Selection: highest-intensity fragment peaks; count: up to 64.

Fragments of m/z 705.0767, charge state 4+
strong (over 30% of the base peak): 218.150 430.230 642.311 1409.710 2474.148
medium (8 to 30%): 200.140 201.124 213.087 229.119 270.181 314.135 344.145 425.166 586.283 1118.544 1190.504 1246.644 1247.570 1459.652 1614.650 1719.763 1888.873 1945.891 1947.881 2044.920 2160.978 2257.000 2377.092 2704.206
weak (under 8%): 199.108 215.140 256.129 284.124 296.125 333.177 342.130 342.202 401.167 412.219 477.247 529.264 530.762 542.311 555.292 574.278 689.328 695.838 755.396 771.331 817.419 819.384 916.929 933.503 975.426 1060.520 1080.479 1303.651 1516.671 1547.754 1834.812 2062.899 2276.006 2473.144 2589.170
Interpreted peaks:
| m/z | ion |
|---|---|
| 199.108 | int(PT) |
| 200.140 | y(2)-H2O |
| 201.124 | a(2) |
| 213.087 | int(DP) |
| 218.150 | y(2) |
| 229.119 | b(2) |
| 284.124 | int(PDA) |
| 296.125 | int(DPT-H2O) |
| 314.135 | int(DPT) |
| 333.177 | y(3) |
| 342.130 | int(PED) |
| 344.145 | b(3) |
| 412.219 | y(4)-H2O |
| 425.166 | int(PDPD) |
| 430.230 | y(4) |
| 477.247 | int(PEHI) |
| 586.283 | int(PTD(+57.02)SK) |
| 642.311 | y(6) |
| 689.328 | int(PEHIPD) |
| 755.396 | y(7) |
| 771.331 | int(PEDWDK) |
| 1118.544 | y(10) |
| 1246.644 | y(11) |
| 1547.754 | y(13) |
| 1888.873 | y(16) |
| 2062.899 | b(17) |
| 2377.092 | y(20) |
| 2474.148 | y(21) |
| 2589.170 | y(22) |
| 2704.206 | y(23) |
Putative IDs:
* IDDPTD(+57.02)SKPEDWDKPEHIPDPDAK | very low
* IDDPTDSKPED(+57.02)WDKPEHIPDPDAK | very low
* IDDPTDSK(+57.02)PEDWDKPEHIPDPDAK | very low
* IDDPTDSKPE(+57.02)DWDKPEHIPDPDAK | very low

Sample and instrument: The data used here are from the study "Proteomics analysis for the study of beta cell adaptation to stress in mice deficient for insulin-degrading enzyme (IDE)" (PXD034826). Organism(s): Mus musculus. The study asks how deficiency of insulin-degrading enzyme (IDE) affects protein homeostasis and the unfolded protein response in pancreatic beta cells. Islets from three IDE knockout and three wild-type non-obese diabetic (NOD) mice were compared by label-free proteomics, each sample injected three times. Conditions of this sample: strain: NOD; material: pancreatic islets. The proteins underwent trypsin digestion. The experiment used timsTOF as its mass spectrometer. Fragments with a clear isotope pattern were recalculated as singly charged ions.